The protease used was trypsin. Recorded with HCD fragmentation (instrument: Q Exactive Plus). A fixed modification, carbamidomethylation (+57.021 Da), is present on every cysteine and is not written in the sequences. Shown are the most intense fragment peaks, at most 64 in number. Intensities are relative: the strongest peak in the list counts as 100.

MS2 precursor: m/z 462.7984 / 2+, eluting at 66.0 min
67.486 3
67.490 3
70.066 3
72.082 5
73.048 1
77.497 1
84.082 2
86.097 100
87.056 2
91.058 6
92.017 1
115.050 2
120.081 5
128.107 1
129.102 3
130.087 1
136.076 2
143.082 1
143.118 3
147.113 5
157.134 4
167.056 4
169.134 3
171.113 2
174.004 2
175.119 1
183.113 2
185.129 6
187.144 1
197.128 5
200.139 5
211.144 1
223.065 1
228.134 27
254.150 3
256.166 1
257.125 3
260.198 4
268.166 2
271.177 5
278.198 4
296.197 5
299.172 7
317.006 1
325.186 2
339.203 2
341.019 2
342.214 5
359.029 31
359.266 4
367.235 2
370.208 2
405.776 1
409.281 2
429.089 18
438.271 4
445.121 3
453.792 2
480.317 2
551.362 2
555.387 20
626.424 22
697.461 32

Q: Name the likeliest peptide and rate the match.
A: GGLAAPVVLK
Estimated probability: 99%

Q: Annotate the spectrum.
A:
70.066: Imm-P
72.082: Imm-V
84.082: Imm-K-NH3
86.097: Imm-L/I
87.056: a2
115.050: b2
129.102: y1-H2O
130.087: y1-NH3
143.082: internal AA
143.118: internal GL-CO
147.113: y1
157.134: internal LA-CO
169.134: internal PV-CO
171.113: internal GL
185.129: internal LA
197.128: internal PV
200.139: a3
228.134: b3
256.166: internal LAA
260.198: y2
268.166: internal APV
271.177: a4
278.198: y5++
296.197: internal PVV
299.172: b4
339.203: internal AAPV
342.214: a5
359.266: y3
367.235: internal APVV
370.208: b5
405.776: y8++
409.281: internal PVVL
453.792: precursor-H2O++
555.387: y5
626.424: y6
697.461: y7

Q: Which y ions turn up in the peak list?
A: y1, y2, y3, y5, y6, y7 and y8.